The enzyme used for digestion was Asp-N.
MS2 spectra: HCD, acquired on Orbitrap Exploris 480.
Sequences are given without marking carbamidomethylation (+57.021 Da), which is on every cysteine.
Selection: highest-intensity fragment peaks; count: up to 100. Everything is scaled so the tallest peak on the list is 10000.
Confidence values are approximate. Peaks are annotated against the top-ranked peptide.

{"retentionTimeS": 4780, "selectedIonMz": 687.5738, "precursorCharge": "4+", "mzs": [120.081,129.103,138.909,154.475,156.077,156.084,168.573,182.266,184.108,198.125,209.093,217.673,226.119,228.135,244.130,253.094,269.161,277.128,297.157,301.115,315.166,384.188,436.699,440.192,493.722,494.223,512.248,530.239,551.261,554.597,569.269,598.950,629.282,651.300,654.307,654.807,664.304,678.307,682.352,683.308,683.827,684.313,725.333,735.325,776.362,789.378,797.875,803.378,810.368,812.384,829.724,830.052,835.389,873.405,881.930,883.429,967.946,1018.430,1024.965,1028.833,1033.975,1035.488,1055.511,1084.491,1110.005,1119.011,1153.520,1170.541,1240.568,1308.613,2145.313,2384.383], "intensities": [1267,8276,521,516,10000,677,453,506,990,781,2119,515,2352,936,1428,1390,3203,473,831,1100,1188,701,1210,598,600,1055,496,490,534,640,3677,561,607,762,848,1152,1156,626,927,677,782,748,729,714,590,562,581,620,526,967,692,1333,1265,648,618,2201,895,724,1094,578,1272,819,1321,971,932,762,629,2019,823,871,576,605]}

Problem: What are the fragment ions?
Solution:
120.081 → imm F
156.077 → y1
226.119 → b2-H2O
228.135 → int(NI)
244.130 → b2
253.094 → int(HD)
269.161 → y2
297.157 → b3-H2O
301.115 → int(GQD)
315.166 → b3
384.188 → y3
436.699 → b8++
493.722 → b9++
512.248 → y4
551.261 → y5-H2O
569.269 → y5
651.300 → b19+++
654.307 → y12++
654.807 → y12++ M+1
664.304 → b13++
678.307 → b6
682.352 → y6
735.325 → b7
789.378 → b15++
803.378 → y15++
835.389 → y24+++
883.429 → y8
1024.965 → b20-NH3++
1035.488 → y20++
1055.511 → y10
1110.005 → b22-NH3++
1153.520 → y11-NH3
1170.541 → y11

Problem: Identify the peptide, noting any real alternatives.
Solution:
- DKASEFGHNVGNAIHDTASNIGQDLH, probability 0.99